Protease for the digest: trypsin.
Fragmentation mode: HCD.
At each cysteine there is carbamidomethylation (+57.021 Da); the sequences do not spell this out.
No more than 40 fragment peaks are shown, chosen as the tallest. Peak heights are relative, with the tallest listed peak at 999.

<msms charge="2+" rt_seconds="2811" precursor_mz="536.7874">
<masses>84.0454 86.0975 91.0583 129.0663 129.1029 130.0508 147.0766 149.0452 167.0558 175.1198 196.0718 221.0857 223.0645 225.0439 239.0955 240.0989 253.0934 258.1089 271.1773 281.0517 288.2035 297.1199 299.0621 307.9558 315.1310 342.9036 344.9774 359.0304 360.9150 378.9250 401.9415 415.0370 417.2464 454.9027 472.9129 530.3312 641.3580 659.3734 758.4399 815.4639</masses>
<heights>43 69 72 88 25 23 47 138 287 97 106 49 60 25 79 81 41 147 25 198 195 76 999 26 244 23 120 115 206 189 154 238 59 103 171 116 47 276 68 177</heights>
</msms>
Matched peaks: 175.1198 (y1 +R), 288.2035 (y2 +I), 417.2464 (y3 +E), 530.3312 (y4 +L), 659.3734 (y5 +E), 758.4399 (y6 +V), 815.4639 (y7 +G), 130.0508 (b1 +[+27.9949]-T), 258.1089 (b2 +Q), 315.1310 (b3 +G), 271.1773 (y2-NH3), 641.3580 (y5-H2O), 240.0989 (b2-H2O), 297.1199 (b3-H2O), 84.0454 (E-H2O immonium), 86.0975 (L/I immonium)
Best hit: [+27.9949]-TQGVELEIR, fair; else T[+27.9949]QGVELEIR, speculative
Too few site-determining ions to place the modification firmly.
Precursor neutral mass: 1071.560 Da